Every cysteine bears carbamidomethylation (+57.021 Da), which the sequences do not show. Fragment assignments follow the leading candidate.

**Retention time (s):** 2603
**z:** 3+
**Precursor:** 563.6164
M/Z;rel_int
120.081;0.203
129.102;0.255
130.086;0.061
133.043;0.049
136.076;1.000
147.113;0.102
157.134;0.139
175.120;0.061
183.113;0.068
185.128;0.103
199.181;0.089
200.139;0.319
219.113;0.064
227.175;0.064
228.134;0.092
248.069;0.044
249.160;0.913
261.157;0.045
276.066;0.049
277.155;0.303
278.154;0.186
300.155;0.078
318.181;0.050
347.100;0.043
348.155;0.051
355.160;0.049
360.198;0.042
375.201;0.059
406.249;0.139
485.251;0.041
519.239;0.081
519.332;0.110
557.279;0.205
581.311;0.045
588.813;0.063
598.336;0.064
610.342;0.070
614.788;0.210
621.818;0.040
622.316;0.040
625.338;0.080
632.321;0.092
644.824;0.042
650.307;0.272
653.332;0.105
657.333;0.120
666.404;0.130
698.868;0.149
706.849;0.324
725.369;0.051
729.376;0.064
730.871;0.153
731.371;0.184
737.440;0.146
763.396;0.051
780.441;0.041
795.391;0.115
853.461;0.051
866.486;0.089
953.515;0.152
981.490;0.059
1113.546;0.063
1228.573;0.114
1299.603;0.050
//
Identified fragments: y(1) at 147.113, y(2) at 278.154, y(3) at 406.249, y(4) at 519.332, y(5) at 666.404, y(6) at 737.440, y(7) at 866.486, y(8) at 953.515, y(9) at 1113.546, y(9)++ at 557.279, y(10) at 1228.573, y(10)++ at 614.788, y(11) at 1299.603, y(11)++ at 650.307, y(12)++ at 706.849, y(13)++ at 763.396, b(2) at 277.155, y(1)-H2O at 129.102, y(1)-NH3 at 130.086, a(2) at 249.160, internal-LA-CO at 157.134, internal-LA at 185.128, internal-LL-CO at 199.181, internal-AF at 219.113, internal-LL at 227.175, internal-CS at 248.069, internal-DC at 276.066, internal-LAD at 300.155, internal-ADC at 347.100, internal-EAF at 348.155, imm(F) at 120.081, imm(C(cam)) at 133.043, imm(Y) at 136.076
Best candidate: YLLADCSEAFLKMK
Posterior probability: 99%
Could also be: nothing close
Backbone bonds with an ion: 13 of 13
Precursor neutral mass: 1687.827 Da

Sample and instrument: Sample details: run type: standard. Tandem mass spectra were obtained by HCD. Material: synthetic peptides.